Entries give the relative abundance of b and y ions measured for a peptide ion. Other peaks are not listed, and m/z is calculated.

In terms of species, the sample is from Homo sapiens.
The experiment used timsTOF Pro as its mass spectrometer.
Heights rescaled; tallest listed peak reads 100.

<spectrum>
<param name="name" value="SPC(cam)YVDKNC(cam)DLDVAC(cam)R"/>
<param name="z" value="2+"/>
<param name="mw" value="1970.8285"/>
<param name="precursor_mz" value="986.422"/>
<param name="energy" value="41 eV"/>
<Mz>335.150 345.123 406.187 505.255 508.186 607.254 620.282 722.281 733.366 848.393 850.376 964.419 1008.424 1122.467 1239.477 1250.562 1352.561 1365.589 1467.588</Mz>
<i>54 42 26 94 100 60 71 59 37 26 58 13 26 80 32 61 57 33 31</i>
<label>"y2+" "b3+" "y3+" "y4+" "b4+" "b5+" "y5+" "b6+" "y6+" "y7+" "b7+" "b8+" "y8+" "y9+" "b10+" "y10+" "b11+" "y11+" "b12+"</label>
</spectrum>

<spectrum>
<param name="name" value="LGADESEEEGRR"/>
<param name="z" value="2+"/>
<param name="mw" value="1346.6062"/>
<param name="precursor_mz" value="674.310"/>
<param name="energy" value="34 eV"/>
<Mz>331.220 388.242 486.219 517.284 573.251 862.401 1173.502</Mz>
<i>17 100 15 31 13 32 72</i>
<label>"y2+" "y3+" "b5+" "y4+" "b6+" "y7+" "b11+"</label>
</spectrum>

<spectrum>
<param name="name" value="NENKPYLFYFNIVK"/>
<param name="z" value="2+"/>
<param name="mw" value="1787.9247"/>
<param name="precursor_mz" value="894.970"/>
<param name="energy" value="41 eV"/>
<Mz>244.093 246.181 358.136 473.308 486.231 583.283 620.377 746.347 783.440 859.431 930.508 1006.499 1043.592 1169.563 1206.656 1303.708 1316.631</Mz>
<i>56 58 40 18 100 36 35 18 44 7 16 31 40 16 7 21 17</i>
<label>"b2+" "y2+" "b3+" "y4+" "b4+" "b5+" "y5+" "b6+" "y6+" "b7+" "y7+" "b8+" "y8+" "b9+" "y9+" "y10+" "b10+"</label>
</spectrum>

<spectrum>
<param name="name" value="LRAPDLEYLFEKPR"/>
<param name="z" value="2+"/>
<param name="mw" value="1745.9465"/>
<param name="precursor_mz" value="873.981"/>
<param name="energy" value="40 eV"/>
<Mz>400.267 553.309 789.462 795.436 952.525 1071.583 1194.652 1406.731</Mz>
<i>37 52 23 25 100 85 70 51</i>
<label>"y3+" "b5+" "y6+" "b7+" "y7+" "b9+" "y9+" "y11+"</label>
</spectrum>

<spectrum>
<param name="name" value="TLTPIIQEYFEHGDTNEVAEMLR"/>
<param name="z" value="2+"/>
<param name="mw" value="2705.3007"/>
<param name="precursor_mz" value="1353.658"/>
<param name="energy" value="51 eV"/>
<Mz>619.323 639.408 718.392 847.434 896.509 1234.573</Mz>
<i>66 41 17 36 100 22</i>
<label>"y5+" "b6+" "y6+" "y7+" "b8+" "y11+"</label>
</spectrum>

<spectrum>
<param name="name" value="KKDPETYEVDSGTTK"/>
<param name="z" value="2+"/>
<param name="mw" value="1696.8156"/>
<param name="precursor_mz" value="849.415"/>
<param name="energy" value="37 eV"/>
<Mz>248.160 257.197 349.208 372.224 493.262 598.320 608.289 699.367 707.357 836.400 991.473 999.463 1100.511 1205.568 1326.606</Mz>
<i>51 13 63 100 64 12 49 42 52 13 43 16 12 35 12</i>
<label>"y2+" "b2+" "y3+" "b3+" "y5+" "b5+" "y6+" "b6+" "y7+" "y8+" "b8+" "y9+" "y10+" "b10+" "y12+"</label>
</spectrum>

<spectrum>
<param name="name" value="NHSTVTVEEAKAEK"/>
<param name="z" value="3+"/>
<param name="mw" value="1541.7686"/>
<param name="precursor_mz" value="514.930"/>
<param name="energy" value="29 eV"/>
<Mz>252.109 276.155 320.656 339.141 347.193 402.709 440.189 452.243 475.287 502.767 539.257 546.325 640.305 675.367 739.373 804.410 903.478 997.458 1004.526</Mz>
<i>40 41 53 46 75 24 23 100 10 53 56 71 71 50 55 68 50 10 46</i>
<label>"b2+" "y2+" "b6++" "b3+" "y3+" "y7++" "b4+" "y8++" "y4+" "y9++" "b5+" "y5+" "b6+" "y6+" "b7+" "y7+" "y8+" "b9+" "y9+"</label>
</spectrum>

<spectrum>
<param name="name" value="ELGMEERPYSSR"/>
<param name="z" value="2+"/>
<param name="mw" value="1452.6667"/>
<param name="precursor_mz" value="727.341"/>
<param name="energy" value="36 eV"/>
<Mz>262.151 300.155 349.183 512.246 609.299 689.281 765.400 845.382</Mz>
<i>100 80 15 35 62 65 88 35</i>
<label>"y2+" "b3+" "y3+" "y4+" "y5+" "b6+" "y6+" "b7+"</label>
</spectrum>

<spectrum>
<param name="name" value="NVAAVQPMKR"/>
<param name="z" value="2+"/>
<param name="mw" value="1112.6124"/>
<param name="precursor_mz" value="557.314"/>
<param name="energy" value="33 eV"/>
<Mz>214.119 285.156 303.214 356.193 455.261 531.307 583.320 659.366 758.434 829.471 900.508 999.577</Mz>
<i>60 91 36 24 27 78 20 100 57 96 80 38</i>
<label>"b2+" "b3+" "y2+" "b4+" "b5+" "y4+" "b6+" "y5+" "y6+" "y7+" "y8+" "y9+"</label>
</spectrum>

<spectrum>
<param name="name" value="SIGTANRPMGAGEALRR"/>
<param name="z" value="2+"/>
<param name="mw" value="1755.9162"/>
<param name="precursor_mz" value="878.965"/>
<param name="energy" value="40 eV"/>
<Mz>444.304 515.341 829.464 960.504 1057.557 1242.590 1582.812</Mz>
<i>34 34 72 100 78 75 38</i>
<label>"y3+" "y4+" "y8+" "y9+" "y10+" "b13+" "b16+"</label>
</spectrum>

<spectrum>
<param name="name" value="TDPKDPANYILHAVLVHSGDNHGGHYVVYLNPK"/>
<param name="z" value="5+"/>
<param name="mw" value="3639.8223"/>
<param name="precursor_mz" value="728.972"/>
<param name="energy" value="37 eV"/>
<Mz>217.082 236.150 244.166 358.208 363.177 367.216 420.198 442.230 471.293 501.730 557.257 558.272 595.322 623.833 634.356 683.344 692.362 718.862 725.346 733.424 749.383 768.396 824.938 832.493 835.408 839.389 874.473 878.924 947.453 995.556 996.987 1002.453 1053.529 1103.064 1115.537 1129.564 1132.615 1138.582 1263.654</Mz>
<i>24 25 52 100 55 29 72 18 34 48 56 36 44 21 79 28 30 45 54 39 24 45 13 37 36 41 16 25 26 54 41 36 16 36 14 27 15 25 28</i>
<label>"b2+" "y4++" "y2+" "y3+" "b7++" "y6++" "b8++" "b4+" "y4+" "b9++" "b5+" "b10++" "y10++" "y11++" "y5+" "b12++" "y12++" "b13++" "b7+" "y6+" "y13++" "b14++" "b15++" "y7+" "y15++" "b8+" "b16++" "y16++" "y17++" "y8+" "y18++" "b9+" "y19++" "y20++" "b10+" "b21++" "y9+" "y21++" "y23++"</label>
</spectrum>

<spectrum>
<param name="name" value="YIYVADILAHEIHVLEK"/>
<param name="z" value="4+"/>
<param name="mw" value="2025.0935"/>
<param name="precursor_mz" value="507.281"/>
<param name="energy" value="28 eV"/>
<Mz>276.155 313.187 369.729 389.239 440.218 488.308 502.780 538.298 594.840 625.367 651.382 701.374 708.896 725.350 738.451 744.414 793.949 867.493 875.980 1004.552 1075.589 1188.674</Mz>
<i>100 13 43 70 32 82 75 29 97 27 45 32 51 29 79 75 84 64 14 69 53 27</i>
<label>"y2+" "y5++" "y6++" "y3+" "b3+" "y4+" "y8++" "y9++" "y10++" "y5+" "y11++" "b12++" "y12++" "b6+" "y6+" "y13++" "y14++" "y7+" "b15++" "y8+" "y9+" "y10+"</label>
</spectrum>

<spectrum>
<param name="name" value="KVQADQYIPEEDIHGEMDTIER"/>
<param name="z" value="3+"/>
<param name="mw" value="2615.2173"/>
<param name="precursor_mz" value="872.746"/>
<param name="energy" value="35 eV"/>
<Mz>356.229 518.293 544.245 600.788 633.320 658.301 670.352 722.822 833.415 835.870 862.418 946.499 950.425 973.944 1037.973 1087.484 1095.486 1131.005 1221.560</Mz>
<i>10 12 100 69 61 10 29 62 49 80 37 21 10 11 27 24 22 11 10</i>
<label>"b3+" "y4+" "y9++" "y10++" "y5+" "y11++" "b6+" "y12++" "b7+" "y14++" "b15++" "b8+" "y8+" "y16++" "y17++" "y9+" "y18++" "y19++" "b21++"</label>
</spectrum>

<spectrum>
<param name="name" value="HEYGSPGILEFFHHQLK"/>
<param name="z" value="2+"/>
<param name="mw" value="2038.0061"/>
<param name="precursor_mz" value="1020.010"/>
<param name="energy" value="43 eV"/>
<Mz>267.109 430.172 487.194 525.314 574.226 662.373 728.300 809.442 841.384 954.468 1085.553 1230.579</Mz>
<i>68 64 69 53 100 18 47 29 35 57 35 36</i>
<label>"b2+" "b3+" "b4+" "y4+" "b5+" "y5+" "b7+" "y6+" "b8+" "b9+" "y8+" "b11+"</label>
</spectrum>